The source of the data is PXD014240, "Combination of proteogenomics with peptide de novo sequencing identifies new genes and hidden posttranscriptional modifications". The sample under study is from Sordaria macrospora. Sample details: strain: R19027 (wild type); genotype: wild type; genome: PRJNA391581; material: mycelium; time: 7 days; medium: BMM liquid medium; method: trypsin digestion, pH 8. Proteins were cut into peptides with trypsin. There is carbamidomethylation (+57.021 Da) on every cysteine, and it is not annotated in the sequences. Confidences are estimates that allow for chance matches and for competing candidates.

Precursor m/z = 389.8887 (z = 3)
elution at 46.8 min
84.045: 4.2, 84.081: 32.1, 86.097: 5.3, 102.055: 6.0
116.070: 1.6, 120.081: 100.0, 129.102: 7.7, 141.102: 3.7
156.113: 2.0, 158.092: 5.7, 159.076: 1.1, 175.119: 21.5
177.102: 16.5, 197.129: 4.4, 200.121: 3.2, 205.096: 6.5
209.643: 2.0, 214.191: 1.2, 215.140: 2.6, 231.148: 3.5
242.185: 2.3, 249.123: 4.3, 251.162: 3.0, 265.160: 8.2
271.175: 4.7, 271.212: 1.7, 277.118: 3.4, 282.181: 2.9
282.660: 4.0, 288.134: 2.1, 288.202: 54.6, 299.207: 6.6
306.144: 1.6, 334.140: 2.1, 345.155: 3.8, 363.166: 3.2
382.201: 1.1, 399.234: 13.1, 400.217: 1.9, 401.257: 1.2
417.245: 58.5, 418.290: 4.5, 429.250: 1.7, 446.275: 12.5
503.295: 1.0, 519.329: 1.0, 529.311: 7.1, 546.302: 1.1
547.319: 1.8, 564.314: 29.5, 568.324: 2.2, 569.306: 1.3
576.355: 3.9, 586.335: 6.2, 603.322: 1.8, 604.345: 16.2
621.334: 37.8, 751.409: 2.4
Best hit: KLGFTGFEIR (very high)
Modified residues: none
Monoisotopic mass: 1166.6448 Da
Matched intensity: 92%
Bond coverage: 8 of 9
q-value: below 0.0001
Protein match: Thioesterase domain-containing protein (SMACR_03916, A0A8S8ZW03)
Residues: 210-219
Observed mass: 1166.644 Da
Interpreted peaks:
175.119 y_1 +R
288.202 y_2 +I
417.245 y_3 +E
564.314 y_4 +F
282.660 y_4^2+
621.334 y_5 +G
242.185 b_2 +KL
299.207 b_3 +G
446.275 b_4 +F
547.319 b_5 +T
604.345 b_6 +G
751.409 b_7 +F
158.092 y_1-NH3
271.175 y_2-NH3
399.234 y_3-H2O
400.217 y_3-NH3
200.121 y_3-H2O^2+
546.302 y_4-H2O
603.322 y_5-H2O
282.181 b_3-NH3
141.102 b_3-H2O^2+
429.250 b_4-NH3
529.311 b_5-H2O
265.160 b_5-H2O^2+
586.335 b_6-H2O
214.191 a_2
271.212 a_3
519.329 a_5
159.076 int. TG
177.102 int. GF-CO
205.096 int. GF
249.123 int. FT
277.118 int. FE
288.134 int. GFT-H2O
306.144 int. GFT
334.140 int. GFE
363.166 int. GFTG
84.045 imm. E-H2O
84.081 imm. K-NH3
86.097 imm. L/I
102.055 imm. E
120.081 imm. F